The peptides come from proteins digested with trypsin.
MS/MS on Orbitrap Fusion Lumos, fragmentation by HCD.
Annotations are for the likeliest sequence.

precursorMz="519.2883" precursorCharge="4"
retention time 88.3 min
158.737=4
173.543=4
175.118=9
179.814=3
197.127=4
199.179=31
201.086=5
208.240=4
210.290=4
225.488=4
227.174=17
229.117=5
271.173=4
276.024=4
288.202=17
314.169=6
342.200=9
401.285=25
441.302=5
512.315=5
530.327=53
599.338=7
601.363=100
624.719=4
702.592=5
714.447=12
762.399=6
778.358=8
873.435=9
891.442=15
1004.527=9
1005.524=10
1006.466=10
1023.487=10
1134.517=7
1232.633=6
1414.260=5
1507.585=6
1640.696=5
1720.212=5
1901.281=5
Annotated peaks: y1 175.12 | a2 199.18 | int(AE) 201.09 | b2 227.17 | int(LD) 229.12 | y2-NH3 271.17 | y2 288.20 | int(IAE) 314.17 | b3 342.20 | y3 401.29 | y4-H2O 512.32 | y4 530.33 | y5 601.36 | y6 714.45 | b6 762.40 | b7-H2O 873.44 | b7 891.44 | b8 1004.53 | b8 13C 1005.52 | b10 1232.63
Likeliest peptide: LLDEYKELLDQIAELLR
Conf.: almost certain, 99%
PTMs: none
Matched intensity: 76%
Bond coverage: 12 of 16
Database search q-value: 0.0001
Measured neutral mass: 2073.124 Da